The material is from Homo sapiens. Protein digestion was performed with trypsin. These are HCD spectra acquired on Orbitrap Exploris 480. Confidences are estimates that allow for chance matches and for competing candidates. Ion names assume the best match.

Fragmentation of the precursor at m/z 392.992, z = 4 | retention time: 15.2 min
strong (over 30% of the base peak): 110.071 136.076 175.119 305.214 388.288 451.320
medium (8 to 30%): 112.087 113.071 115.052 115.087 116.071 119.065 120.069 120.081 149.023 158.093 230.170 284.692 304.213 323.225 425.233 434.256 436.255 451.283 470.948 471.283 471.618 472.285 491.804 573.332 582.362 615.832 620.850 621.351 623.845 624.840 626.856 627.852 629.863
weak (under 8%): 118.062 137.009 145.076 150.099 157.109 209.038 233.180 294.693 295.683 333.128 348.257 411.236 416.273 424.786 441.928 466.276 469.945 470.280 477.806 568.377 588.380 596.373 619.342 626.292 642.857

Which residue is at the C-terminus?
Arginine, written R.

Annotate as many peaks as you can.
[(175.12, "y1"), (304.21, "y2++"), (424.79, "y4++"), (434.26, "b1"), (295.68, "b2++"), (425.23, "b4++"), (157.11, "y1-H2O"), (158.09, "y1-NH3"), (416.27, "y4-NH3++"), (573.33, "b2-NH3"), (112.09, "R-NH3 immonium"), (305.21, "intact tag")]

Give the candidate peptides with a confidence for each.
#1 (+304.21)-ERMQIK(+304.21)R	confident, 99%

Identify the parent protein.
Double-stranded RNA-specific adenosine deaminase (ADAR, P55265), residues 361 to 367.

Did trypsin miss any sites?
Missed after R2 and K6; count 2.